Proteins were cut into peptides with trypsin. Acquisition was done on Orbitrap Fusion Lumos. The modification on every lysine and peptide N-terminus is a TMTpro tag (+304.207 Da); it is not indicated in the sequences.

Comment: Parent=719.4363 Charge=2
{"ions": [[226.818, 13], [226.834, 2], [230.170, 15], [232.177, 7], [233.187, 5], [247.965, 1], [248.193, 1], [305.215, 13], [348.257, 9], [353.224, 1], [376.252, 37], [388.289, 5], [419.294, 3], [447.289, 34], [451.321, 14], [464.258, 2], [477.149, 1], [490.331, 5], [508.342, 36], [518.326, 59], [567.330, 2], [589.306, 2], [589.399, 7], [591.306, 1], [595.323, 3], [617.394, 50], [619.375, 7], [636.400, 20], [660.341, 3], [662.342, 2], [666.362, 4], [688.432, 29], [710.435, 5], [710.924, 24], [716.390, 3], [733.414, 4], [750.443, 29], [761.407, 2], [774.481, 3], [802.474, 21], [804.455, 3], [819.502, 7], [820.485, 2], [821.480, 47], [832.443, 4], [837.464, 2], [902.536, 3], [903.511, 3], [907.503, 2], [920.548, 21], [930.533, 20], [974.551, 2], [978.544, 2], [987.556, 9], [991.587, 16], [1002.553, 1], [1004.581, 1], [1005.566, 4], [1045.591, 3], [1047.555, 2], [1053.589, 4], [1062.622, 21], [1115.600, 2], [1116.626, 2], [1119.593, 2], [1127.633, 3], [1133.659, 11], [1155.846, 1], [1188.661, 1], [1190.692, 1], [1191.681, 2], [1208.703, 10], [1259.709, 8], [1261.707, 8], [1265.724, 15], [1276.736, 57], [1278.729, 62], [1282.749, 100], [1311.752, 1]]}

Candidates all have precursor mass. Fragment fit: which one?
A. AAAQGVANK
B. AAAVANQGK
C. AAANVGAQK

B. Tally of matched b and y ions: 10 for A, 16 for B and 8 for C.

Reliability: 0.99
Fragment matches:
  451.321 y1+ +K
  508.342 y2+ +G
  636.400 y3+ +Q
  750.443 y4+ +N
  821.480 y5+ +A
  920.548 y6+ +V
  991.587 y7+ +A
  1062.622 y8+ +A
  376.252 b1+ +A
  447.289 b2+ +A
  518.326 b3+ +A
  617.394 b4+ +V
  688.432 b5+ +A
  802.474 b6+ +N
  930.533 b7+ +Q
  987.556 b8+ +G
  619.375 y3-NH3+
  733.414 y4-NH3+
  804.455 y5-NH3+
  974.551 y7-NH3+
  1045.591 y8-NH3+
  348.257 a1+
  419.294 a2+
  490.331 a3+
  589.399 a4+
  774.481 a6+
  902.536 a7+
  710.435 prec-H2O++
  710.924 prec-NH3++
  305.215 tag ion